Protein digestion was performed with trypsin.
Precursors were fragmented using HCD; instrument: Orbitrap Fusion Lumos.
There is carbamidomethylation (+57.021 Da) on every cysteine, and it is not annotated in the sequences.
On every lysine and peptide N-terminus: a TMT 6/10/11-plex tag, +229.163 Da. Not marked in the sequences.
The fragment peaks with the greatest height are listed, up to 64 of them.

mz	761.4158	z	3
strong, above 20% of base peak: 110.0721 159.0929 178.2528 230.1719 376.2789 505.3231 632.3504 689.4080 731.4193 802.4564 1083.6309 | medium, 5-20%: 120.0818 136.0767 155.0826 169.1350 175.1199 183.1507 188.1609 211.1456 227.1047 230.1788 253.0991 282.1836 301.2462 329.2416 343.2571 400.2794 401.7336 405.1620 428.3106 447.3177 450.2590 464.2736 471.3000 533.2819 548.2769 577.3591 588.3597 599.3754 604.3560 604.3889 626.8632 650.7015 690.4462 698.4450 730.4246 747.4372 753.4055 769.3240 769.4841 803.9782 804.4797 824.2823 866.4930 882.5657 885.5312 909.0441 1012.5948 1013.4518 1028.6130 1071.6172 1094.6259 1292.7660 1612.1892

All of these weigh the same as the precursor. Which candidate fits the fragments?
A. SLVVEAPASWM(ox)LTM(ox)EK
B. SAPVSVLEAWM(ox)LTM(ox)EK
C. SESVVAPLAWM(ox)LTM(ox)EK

Choose C, SESVVAPLAWM(ox)LTM(ox)EK. How many b and y ions match? 5 for A, 6 for B and 10 for C.

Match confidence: 99%
Peak assignments: 376.2789 [y(1)+]; 505.3231 [y(2)+]; 753.4055 [y(4)+]; 866.4930 [y(5)+]; 533.2819 [b(3)+]; 632.3504 [b(4)+]; 731.4193 [b(5)+]; 802.4564 [b(6)+]; 1012.5948 [b(8)+]; 1083.6309 [b(9)+]; 588.3597 [y(3)-CH4SO+]; 689.4080 [y(4)-CH4SO+]; 604.3560 [a(4)+]; 282.1836 [APL internal]; 405.1620 [AWM(ox) internal]; 159.0929 [imm(W)]; 230.1719 [intact tag]